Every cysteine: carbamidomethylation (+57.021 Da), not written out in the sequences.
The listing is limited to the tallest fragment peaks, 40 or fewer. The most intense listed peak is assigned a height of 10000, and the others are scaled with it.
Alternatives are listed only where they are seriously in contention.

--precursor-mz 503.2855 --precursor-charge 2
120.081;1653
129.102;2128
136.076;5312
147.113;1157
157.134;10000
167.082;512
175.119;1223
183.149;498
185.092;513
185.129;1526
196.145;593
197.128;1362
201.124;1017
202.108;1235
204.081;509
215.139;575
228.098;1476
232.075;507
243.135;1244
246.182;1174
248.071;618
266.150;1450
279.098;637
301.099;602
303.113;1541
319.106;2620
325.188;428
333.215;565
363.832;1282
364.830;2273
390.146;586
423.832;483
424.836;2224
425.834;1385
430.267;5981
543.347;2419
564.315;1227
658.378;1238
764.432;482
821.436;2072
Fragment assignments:
ion	m/z
y1 +K	147.113
y2 +V	246.182
y3 +S	333.215
y4 +P	430.267
y5 +I	543.347
y6 +D	658.378
y7 +Y	821.436
b2 +AI	185.129
y1-H2O	129.102
a2	157.134
internal PS-H2O	167.082
internal PS	185.092
internal YD	279.098
immonium Y	136.076
Sequence: AIYDIPSVK
Conf.: 99%
Other contenders: -
Mods: none | Calculated monoisotopic mass: 1004.5542 Da | Mass error: +2.2 ppm | Bond coverage: 7 of 8

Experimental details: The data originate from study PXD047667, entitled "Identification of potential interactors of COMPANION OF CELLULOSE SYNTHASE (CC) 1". Biological source: Arabidopsis thaliana. Conditions of this sample: material: seedlings; time: 10 days growth; medium: liquid half-strength Murashige and Skoog with 1% sucrose; extract: microsomal fraction, anti-GFP immunoprecipitation. The peptides come from proteins digested with trypsin. How were the spectra acquired? On Q Exactive HF, using HCD.